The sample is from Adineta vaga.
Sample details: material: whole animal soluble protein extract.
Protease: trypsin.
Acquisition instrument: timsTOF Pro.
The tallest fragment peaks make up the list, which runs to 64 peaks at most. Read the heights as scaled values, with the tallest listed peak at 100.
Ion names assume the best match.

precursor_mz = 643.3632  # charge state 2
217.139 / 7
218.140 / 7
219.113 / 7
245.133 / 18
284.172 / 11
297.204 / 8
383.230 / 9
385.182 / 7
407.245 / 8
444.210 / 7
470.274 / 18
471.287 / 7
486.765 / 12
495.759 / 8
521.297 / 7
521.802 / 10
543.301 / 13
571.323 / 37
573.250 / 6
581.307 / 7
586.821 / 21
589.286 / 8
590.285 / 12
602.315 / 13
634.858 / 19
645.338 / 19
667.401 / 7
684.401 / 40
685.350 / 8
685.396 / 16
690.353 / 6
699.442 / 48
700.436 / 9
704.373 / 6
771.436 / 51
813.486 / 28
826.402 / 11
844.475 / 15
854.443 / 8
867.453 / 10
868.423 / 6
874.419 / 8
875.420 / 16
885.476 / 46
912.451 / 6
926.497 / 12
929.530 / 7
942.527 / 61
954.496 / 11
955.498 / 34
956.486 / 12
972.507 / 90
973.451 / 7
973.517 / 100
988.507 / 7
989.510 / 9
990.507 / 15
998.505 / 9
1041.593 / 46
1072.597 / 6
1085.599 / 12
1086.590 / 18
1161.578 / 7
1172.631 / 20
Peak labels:
mz,ion
284.172,y2
470.274,y4
571.323,y5
684.401,y6
771.436,y7
885.476,y8
972.507,y9
486.765,y9^2
1085.599,y10
543.301,y10^2
1172.631,y11
586.821,y11^2
602.315,b6
954.496,y9-18
955.498,y9-17
383.230,b4-18
634.858,parent-17^2
973.517,y9 isotope
Possible sequences:
1. LSISNSLTSVHK 0.99
Elemental formula: C55H96N16O19
Theoretical neutral mass: 1284.7038 Da
Precursor error: +6.3 ppm
Explained intensity: 49%
Cleavages seen: 9 of 11
Stretches of unproven order: S9-V10, H11-K12